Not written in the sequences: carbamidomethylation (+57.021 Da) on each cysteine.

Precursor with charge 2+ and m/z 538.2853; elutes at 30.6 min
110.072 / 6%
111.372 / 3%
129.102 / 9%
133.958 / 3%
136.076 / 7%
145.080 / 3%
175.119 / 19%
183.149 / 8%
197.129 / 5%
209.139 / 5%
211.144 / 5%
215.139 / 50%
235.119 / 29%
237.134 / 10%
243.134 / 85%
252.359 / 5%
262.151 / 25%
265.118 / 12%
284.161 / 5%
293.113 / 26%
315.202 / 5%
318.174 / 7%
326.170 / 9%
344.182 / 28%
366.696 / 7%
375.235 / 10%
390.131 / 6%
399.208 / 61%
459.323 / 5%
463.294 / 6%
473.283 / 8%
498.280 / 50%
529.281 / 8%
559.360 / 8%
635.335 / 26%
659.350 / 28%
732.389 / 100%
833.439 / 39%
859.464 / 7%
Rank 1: LETPHVHSR (confidence 0.99)
Mods: none
Molecular formula: C46H74N16O14
Calculated mass: 1074.5570 Da
Precursor mass error: -0.9 ppm
Intensity explained: 80%
Cleavages seen: 7 of 8
Protein's organism: Homo sapiens
Observed mass: 1074.556 Da
Order not fixed by the main ion series: L1-E2
Annotation:
110.072 → imm(H)
175.119 → y1
209.139 → int HV-CO
215.139 → a2
235.119 → int PH
237.134 → int HV
243.134 → b2
262.151 → y2
318.174 → y5++
326.170 → b3-H2O
344.182 → b3
366.696 → y6++
399.208 → y3
498.280 → y4
529.281 → prec-H2O++
635.335 → y5
659.350 → b6-H2O
732.389 → y6
833.439 → y7

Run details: This one is from Homo sapiens. Fragmentation used: HCD.